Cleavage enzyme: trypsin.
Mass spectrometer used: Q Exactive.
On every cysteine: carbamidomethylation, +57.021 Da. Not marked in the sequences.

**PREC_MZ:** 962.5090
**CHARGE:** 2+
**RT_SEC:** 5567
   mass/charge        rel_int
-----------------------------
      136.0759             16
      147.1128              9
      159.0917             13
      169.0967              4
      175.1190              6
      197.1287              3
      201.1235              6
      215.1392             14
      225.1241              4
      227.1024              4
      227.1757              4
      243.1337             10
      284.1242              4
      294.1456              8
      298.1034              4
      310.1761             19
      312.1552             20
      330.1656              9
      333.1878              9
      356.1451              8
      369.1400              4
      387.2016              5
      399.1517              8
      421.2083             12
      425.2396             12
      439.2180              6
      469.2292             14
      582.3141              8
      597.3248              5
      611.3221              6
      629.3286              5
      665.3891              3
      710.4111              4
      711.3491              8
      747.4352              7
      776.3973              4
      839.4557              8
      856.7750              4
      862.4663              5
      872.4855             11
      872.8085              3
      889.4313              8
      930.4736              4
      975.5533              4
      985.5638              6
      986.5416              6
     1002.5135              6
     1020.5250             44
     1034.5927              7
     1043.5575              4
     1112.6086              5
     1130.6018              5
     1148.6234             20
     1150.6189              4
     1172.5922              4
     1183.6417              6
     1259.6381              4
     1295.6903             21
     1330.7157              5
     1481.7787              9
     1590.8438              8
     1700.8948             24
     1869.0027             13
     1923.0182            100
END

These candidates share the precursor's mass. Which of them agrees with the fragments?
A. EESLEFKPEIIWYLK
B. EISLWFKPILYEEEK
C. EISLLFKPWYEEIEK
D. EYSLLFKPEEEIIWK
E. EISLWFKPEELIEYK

The answer is EISLWFKPEELIEYK, option E.

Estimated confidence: 0.99
Peaks accounted for: 136.08 = Y immonium; 147.11 = y1; 159.09 = W immonium; 201.12 = internal IS; 215.14 = a2; 225.12 = b2-H2O; 227.10 = internal PE; 227.18 = internal LI; 243.13 = b2; 310.18 = y2; 312.16 = b3-H2O; 330.17 = b3; 356.15 = internal PEE; 387.20 = internal SLW; 421.21 = y3-H2O; 425.24 = b4-H2O; 439.22 = y3; 469.23 = internal PEEL; 582.31 = internal PEELI; 611.32 = b5-H2O; 629.33 = b5; 665.39 = y5; 776.40 = b6; 1002.51 = y8-H2O; 1020.53 = y8; 1148.62 = y9; 1259.64 = b10; 1295.69 = y10; 1481.78 = y11